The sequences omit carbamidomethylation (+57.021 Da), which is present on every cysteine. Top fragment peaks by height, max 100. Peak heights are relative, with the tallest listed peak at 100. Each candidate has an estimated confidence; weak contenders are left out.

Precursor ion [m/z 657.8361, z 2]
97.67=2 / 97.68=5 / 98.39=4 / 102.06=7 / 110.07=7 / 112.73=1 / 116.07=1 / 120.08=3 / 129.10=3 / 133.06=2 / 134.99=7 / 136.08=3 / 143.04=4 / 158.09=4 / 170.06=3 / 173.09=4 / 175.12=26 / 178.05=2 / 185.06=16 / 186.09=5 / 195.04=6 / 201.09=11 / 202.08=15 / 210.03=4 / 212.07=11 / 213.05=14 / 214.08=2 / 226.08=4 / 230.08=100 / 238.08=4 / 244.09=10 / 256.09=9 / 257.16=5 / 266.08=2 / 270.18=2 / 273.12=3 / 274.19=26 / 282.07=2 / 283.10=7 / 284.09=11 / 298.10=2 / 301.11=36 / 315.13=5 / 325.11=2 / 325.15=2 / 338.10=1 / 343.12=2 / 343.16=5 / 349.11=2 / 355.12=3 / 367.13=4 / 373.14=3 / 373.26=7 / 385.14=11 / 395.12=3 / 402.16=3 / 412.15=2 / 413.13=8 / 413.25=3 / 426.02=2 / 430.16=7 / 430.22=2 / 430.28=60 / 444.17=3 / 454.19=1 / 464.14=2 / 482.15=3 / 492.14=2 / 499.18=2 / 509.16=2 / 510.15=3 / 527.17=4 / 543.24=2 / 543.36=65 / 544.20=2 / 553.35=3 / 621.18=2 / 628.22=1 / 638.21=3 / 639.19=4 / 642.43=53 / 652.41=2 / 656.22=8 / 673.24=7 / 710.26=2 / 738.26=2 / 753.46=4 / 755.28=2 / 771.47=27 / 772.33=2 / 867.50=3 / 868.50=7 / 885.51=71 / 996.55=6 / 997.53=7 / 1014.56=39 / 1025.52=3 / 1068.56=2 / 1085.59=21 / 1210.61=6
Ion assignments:
- Imm-E, 102.06
- y1-NH3, 158.09
- internal AE-CO, 173.09
- y1, 175.12
- internal NA, 186.09
- internal AE, 201.09
- a2, 202.08
- b2-H2O, 212.07
- b2-NH3, 213.05
- internal EN-H2O, 226.08
- b2, 230.08
- internal EN, 244.09
- y2-NH3, 257.16
- internal VLG, 270.18
- a3, 273.12
- y2, 274.19
- b3-H2O, 283.10
- b3-NH3, 284.09
- b3, 301.11
- internal NAE, 315.13
- internal NEV-H2O, 325.15
- internal NEV, 343.16
- internal ENE-H2O, 355.12
- internal ENE, 373.14
- y3, 373.26
- a4, 402.16
- b4-H2O, 412.15
- b4-NH3, 413.13
- y4-NH3, 413.25
- b4, 430.16
- y4, 430.28
- internal AENE, 444.17
- b5-NH3, 527.17
- y5, 543.36
- b5, 544.20
- y6, 642.43
- b6-NH3, 656.22
- b6, 673.24
- y7-H2O, 753.46
- y7, 771.47
- y8-H2O, 867.50
- y8-NH3, 868.50
- y8, 885.51
- y9-H2O, 996.55
- y9-NH3, 997.53
- y9, 1014.56
- y10-NH3, 1068.56
- y10, 1085.59
What it could be: {"DNAENEVLGVVR": 0.99}
Precursor mass error: +0.1 ppm | Explained intensity: 81% | Bonds covered: 10 of 11 | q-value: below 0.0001 | Protein's organism: Leishmania tarentolae | Precursor neutral mass: 1313.658 Da

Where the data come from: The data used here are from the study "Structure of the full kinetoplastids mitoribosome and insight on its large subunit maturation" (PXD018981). The study covers Leishmania tarentolae and Trypanosoma cruzi cruzi. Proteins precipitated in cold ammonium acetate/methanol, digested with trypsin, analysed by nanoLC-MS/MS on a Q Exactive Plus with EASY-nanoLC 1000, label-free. Digestion of the proteins employed trypsin. Peptides were fragmented with HCD.